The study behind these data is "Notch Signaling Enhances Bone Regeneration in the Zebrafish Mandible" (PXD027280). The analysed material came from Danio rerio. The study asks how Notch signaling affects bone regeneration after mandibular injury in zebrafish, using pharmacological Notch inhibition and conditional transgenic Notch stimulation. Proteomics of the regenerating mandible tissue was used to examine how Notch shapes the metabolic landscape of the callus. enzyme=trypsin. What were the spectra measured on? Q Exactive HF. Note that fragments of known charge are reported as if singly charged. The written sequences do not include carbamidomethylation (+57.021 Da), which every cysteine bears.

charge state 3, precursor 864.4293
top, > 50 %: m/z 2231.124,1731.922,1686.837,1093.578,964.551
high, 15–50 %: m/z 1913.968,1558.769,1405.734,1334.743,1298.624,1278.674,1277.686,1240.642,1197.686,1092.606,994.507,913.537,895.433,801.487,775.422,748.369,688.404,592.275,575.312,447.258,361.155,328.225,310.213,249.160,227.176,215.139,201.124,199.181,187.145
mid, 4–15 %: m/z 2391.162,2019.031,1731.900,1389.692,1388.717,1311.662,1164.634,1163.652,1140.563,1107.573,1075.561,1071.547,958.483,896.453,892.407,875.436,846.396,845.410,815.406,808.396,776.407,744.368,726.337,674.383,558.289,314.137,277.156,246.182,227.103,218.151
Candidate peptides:
1. SLCPDTWPNWHGNLPEGVATLVK - fairly confident, 90%
PTMs: only the fixed ones | Chemical formula: C117H175N31O34S | Precursor error: +0.9 ppm | Bonds covered: 7 of 22 | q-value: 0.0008 | Precursor neutral mass: 2590.266 Da
Annotation:
  201.124 b2+
  246.182 y2+
  314.137 int. PDT
  361.155 b3+
  913.537 y9+
  1197.686 y12+
  1334.743 y13+
  1731.922 y16+
  2231.124 y20+
  2391.162 y21+